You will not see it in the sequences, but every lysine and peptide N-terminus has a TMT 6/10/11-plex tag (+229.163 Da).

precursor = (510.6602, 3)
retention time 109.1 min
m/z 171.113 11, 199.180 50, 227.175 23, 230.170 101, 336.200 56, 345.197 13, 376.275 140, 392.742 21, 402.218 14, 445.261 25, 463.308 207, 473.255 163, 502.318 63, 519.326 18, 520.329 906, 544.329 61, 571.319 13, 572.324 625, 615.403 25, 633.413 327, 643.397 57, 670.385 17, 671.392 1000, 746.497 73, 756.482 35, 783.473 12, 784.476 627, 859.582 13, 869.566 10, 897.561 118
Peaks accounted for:
b5 671.39
y3 520.33
b6 784.48
b4 572.32
y4 633.41
y2 463.31
b3 473.26
y1 376.28
b7 897.56
intact tag 230.17
y5 746.50
y3-H2O 502.32
a4 544.33
a5 643.40
internal LL-CO 199.18
a6 756.48
y4-H2O 615.40
a3 445.26
internal LL 227.18
b2 402.22
b1 345.20
y6 859.58
internal AV 171.11
a7 869.57
Proposed peptide: DGAVVLLLGSK [almost certain]
Modifications: only the fixed ones; Elemental formula: C64[13C]8H126N14[15N]2O19; Calculated mass: 1528.9594 Da; Mass error: -0.4 ppm; Measured neutral mass: 1528.959 Da

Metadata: Sample species: Drosophila melanogaster. Sample conditions: run type: fraction series; strain: w1118; material: thorax (skeletal muscle), male; mixed conditions: age 1 week and 8 weeks; fraction: 7. Proteins were subjected to digestion with trypsin. Fragmentation was carried out by HCD, with Orbitrap Fusion as the instrument.